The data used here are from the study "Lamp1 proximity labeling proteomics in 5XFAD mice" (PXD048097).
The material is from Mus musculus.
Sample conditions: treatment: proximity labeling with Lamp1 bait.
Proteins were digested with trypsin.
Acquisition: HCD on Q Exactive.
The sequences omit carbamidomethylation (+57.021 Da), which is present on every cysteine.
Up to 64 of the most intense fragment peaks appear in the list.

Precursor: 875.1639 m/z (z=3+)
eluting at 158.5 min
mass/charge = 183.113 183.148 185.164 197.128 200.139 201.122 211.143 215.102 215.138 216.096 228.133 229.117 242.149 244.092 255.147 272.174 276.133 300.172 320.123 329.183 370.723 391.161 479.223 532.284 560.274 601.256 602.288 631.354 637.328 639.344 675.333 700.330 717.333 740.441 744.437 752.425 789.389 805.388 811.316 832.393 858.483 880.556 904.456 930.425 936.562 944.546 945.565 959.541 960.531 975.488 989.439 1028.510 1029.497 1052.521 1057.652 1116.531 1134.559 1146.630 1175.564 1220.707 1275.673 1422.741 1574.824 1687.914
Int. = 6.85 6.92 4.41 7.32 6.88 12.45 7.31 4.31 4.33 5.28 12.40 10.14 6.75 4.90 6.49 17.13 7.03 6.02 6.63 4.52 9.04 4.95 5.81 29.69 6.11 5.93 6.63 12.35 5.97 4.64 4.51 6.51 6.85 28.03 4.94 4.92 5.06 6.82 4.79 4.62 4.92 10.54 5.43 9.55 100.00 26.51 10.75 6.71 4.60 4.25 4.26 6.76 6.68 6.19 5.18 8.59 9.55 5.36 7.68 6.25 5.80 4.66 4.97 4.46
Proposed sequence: WLAEVSHLPLSGLGNIPVPLQQVR (high, 90%)
Modifications: none | Chemical formula: C121H195N33O32 | Monoisotopic mass: 2622.4646 Da | Precursor mass error: +2.0 ppm | Cleavages seen: 6 of 23 | From protein: Nesprin-1 (Syne1, Q6ZWR6) | Residues: 7581-7604 | Order not shown by the fragments: W1-L2, A3-L10, S11-L13, G14-N15, P17-V18, P19-R24
Ion assignments:
| m/z | ion |
|---|---|
| 936.562 | y8 |
| 740.441 | y6 |
| 272.174 | a2 |
| 228.133 | GLG internal |
| 370.723 | y6++ |
| 1220.707 | y11 |
| 300.172 | b2 |
| 1146.630 | b10 |
| 1574.824 | b15 |
| 1687.914 | b16 |